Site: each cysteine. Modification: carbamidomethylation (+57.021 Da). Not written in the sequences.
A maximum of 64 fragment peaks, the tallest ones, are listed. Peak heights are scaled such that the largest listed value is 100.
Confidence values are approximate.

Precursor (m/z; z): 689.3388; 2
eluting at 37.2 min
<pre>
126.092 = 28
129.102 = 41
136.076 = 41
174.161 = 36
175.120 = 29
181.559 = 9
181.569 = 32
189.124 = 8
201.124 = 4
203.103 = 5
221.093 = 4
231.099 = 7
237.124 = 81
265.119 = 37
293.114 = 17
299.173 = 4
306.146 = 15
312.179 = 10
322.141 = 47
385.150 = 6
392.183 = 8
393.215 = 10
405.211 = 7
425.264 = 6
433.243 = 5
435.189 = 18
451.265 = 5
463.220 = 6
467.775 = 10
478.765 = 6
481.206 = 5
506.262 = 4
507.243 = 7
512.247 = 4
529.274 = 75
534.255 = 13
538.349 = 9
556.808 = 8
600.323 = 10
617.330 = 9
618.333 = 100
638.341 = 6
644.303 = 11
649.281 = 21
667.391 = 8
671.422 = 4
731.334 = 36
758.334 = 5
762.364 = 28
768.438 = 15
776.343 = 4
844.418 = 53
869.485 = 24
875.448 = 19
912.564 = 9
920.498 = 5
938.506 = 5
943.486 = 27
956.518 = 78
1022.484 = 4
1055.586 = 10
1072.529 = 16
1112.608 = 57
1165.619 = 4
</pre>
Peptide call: AAYEVLSDPQER
Confidence: very strong, 99%
Mods: none; Chemical formula: C59H92N16O22; Calculated monoisotopic mass: 1376.6572 Da; Bond coverage: 7 of 11; Protein: J protein JJJ1 (JJJ1, P53863); Position in protein: 52-63; Neutral mass: 1376.663 Da; Order taken from the database: A1-Y3, P9-E11
Fragment matches: immonium Y at 136.076, y1 at 175.120, b3 at 306.146, int. YEV at 392.183, b4 at 435.189, int. AYEV at 463.220, a5 at 506.262, y4-NH3 at 512.247, y4 at 529.274, b5 at 534.255, y5 at 644.303, y6 at 731.334, y7 at 844.418, y8 at 943.486, y9 at 1072.529
Likely interfering peptide: TYGVSTTEIIHR, 2+, precursor 688.86. Ions: b2 at 265.119, y2 at 312.179, b3 at 322.141, y3 at 425.264, y4 at 538.349, y5 at 667.391, y6 at 768.438, y7 at 869.485, y8 at 956.518, y9 at 1055.586, y10 at 1112.608

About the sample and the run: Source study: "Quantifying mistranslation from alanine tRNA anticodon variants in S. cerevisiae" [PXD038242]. The sample is from Saccharomyces cerevisiae. Conditions of this sample: material: cells; medium: medium lacking leucine and uracil. The enzyme used for digestion was trypsin. The peptide ions were fragmented by HCD; the mass spectrometer was Orbitrap Eclipse.